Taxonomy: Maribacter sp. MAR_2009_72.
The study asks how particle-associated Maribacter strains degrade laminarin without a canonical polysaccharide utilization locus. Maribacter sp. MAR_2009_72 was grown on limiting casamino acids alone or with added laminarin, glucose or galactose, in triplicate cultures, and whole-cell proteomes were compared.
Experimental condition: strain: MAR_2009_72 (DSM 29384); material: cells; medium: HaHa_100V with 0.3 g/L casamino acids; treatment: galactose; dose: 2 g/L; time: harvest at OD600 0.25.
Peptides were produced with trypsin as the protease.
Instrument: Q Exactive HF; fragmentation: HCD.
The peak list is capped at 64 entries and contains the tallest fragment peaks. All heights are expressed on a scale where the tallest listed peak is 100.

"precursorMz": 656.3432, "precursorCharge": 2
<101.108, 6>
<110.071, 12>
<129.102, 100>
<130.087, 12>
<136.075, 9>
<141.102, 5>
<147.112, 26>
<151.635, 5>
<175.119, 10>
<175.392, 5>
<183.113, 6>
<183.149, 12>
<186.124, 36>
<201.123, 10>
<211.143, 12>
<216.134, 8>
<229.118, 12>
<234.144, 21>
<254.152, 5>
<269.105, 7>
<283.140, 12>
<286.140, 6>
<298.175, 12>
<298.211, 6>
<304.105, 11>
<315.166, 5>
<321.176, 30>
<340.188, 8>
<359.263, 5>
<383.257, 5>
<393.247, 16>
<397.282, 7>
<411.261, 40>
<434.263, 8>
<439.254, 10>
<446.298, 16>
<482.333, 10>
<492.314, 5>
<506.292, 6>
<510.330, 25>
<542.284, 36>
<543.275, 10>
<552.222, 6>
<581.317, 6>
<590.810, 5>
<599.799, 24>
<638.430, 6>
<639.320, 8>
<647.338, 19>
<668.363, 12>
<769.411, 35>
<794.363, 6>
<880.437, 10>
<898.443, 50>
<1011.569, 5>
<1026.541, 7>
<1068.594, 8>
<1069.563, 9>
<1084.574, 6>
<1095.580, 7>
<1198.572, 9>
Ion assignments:
mz,ion
129.102,y1-H2O
898.443,y8
186.124,internal GK
542.284,y10^2
769.411,y7
321.176,y3
147.112,y1
599.799,y11^2
234.144,y2
647.338,parent-H2O^2
668.363,y6
130.087,y1-NH3
229.118,b2
880.437,y8-H2O
543.275,b5
201.123,a2
1198.572,y11
216.134,y2-H2O
434.263,y4
1026.541,y9
101.108,immonium K
286.140,b3
315.166,internal GKE
ID: LDGKETSFLSSK (prob. 99%)
Mods: none
Theoretical neutral mass: 1310.6718 Da
Precursor error: +0.0 ppm
Explained intensity: 58%
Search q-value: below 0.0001
Precursor neutral mass: 1310.672 Da
Residues whose order the peaks leave open: S7-F8